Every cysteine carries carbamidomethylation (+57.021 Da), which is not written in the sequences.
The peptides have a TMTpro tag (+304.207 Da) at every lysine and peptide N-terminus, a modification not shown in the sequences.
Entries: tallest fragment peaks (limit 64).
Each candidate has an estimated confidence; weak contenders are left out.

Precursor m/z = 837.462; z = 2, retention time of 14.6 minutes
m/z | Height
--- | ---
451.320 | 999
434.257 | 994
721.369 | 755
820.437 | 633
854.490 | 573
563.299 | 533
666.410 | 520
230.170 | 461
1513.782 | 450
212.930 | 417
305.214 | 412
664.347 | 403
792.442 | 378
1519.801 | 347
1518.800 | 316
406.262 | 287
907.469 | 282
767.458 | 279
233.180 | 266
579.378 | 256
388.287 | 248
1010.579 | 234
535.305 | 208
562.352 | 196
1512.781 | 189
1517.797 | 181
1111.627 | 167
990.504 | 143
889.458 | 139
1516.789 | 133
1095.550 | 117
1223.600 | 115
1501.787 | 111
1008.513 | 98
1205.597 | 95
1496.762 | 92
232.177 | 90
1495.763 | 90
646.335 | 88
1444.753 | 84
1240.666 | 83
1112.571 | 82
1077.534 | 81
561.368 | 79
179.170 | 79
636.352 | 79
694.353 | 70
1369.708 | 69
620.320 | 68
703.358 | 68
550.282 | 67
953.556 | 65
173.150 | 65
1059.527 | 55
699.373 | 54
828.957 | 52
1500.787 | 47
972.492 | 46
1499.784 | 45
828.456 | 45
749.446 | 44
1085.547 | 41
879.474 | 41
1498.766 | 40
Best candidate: EETGVSTSQK
Match probability: 99%
Chemical formula: C58[13C]14H122N14[15N]4O26 | Monoisotopic mass: 1672.9129 Da | Backbone bonds with an ion: 9 of 9
Fragment matches: 305.21: intact tag, 406.26: a1, 434.26: b1, 451.32: y1, 535.31: a2, 561.37: y2-H2O, 562.35: y2-NH3, 563.30: b2, 579.38: y2, 636.35: a3, 646.34: b3-H2O, 664.35: b3, 666.41: y3, 703.36: b4-H2O, 721.37: b4, 749.45: y4-H2O, 767.46: y4, 792.44: a5, 820.44: b5, 828.46: p-H2O++, 828.96: p-NH3++, 854.49: y5, 879.47: a6, 889.46: b6-H2O, 907.47: b6, 953.56: y6, 990.50: b7-H2O, 1008.51: b7, 1010.58: y7, 1077.53: b8-H2O, 1095.55: b8, 1111.63: y8, 1205.60: b9-H2O, 1223.60: b9, 1240.67: y9

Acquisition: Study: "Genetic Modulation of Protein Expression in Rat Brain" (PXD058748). The material is from Rattus norvegicus. Protease for the digest: trypsin. Instrument: Orbitrap Fusion; fragmentation: HCD.